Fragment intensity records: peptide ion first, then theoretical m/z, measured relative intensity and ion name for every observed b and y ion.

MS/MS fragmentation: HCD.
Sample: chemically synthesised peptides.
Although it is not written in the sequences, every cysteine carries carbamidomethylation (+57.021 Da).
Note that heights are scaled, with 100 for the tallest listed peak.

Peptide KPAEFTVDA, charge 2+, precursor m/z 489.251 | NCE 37
205.082/100 [y2]
226.155/12 [b2]
297.192/13 [b3]
304.150/2 [y3]
337.679/2 [b6 2+]
426.235/22 [b4]
573.303/33 [b5]
674.351/60 [b6]
773.419/18 [b7]
888.446/10 [b8]

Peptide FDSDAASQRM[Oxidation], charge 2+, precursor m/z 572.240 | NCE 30
166.053/10 [y1]
263.103/99 [b2]
322.154/13 [y2]
350.135/14 [b3]
450.213/14 [y3]
465.162/16 [b4]
536.199/9 [b5]
537.245/93 [y4]
608.282/100 [y5]
679.319/66 [y6]
794.346/28 [y7]
881.378/79 [y8]
996.405/39 [y9]

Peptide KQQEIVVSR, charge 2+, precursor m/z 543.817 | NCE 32
175.119/8 [y1]
257.161/9 [b2]
262.151/9 [y2]
361.219/13 [y3]
385.219/4 [b3]
460.288/22 [y4]
479.769/3 [y8 2+]
514.262/2 [b4]
573.372/26 [y5]
627.346/3 [b5]
702.414/33 [y6]
726.414/4 [b6]
825.483/2 [b7]
830.473/100 [y7]
958.532/59 [y8]

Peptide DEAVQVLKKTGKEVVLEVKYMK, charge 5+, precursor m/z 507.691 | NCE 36
147.113/40 [y1]
245.077/100 [b2]
278.153/16 [y2]
285.159/8 [y4 2+]
316.114/15 [b3]
334.694/56 [y5 2+]
399.215/2 [y6 2+]
415.182/3 [b4]
441.217/37 [y3]
455.757/17 [y7 2+]
455.932/3 [y11 3+]
474.939/1 [y12 3+]
505.291/12 [y8 2+]
506.295/3 [b9 2+]
508.622/4 [y13 3+]
509.291/3 [b14 3+]
551.320/10 [y14 3+]
554.825/7 [y9 2+]
569.312/28 [y4]
594.018/13 [y15 3+]
619.347/6 [y10 2+]
631.713/20 [y16 3+]
664.736/26 [y17 3+]
668.380/22 [y5]
707.422/28 [y18 3+]
711.905/4 [y12 2+]
740.445/5 [y19 3+]
762.429/8 [y13 2+]
763.433/3 [b14 2+]
797.423/22 [y6]
826.476/10 [y14 2+]
890.524/5 [y15 2+]
910.507/21 [y7]
947.066/4 [y16 2+]
996.600/2 [y17 2+]
1009.575/7 [y8]
1011.583/2 [b9]
1108.643/2 [y9]
1237.686/1 [y10]

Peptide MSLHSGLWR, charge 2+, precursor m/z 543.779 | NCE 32
175.119/15 [y1]
219.080/17 [b2]
332.164/2 [b3]
361.198/6 [y2]
378.201/98 [y6 2+]
434.743/19 [y7 2+]
469.223/8 [b4]
474.282/2 [y3]
478.259/33 [y8 2+]
531.304/31 [y4]
556.255/4 [b5]
613.276/1 [b6]
618.336/100 [y5]
726.360/3 [b7]
755.395/61 [y6]
868.479/12 [y7]
912.440/1 [b8]
955.511/13 [y8]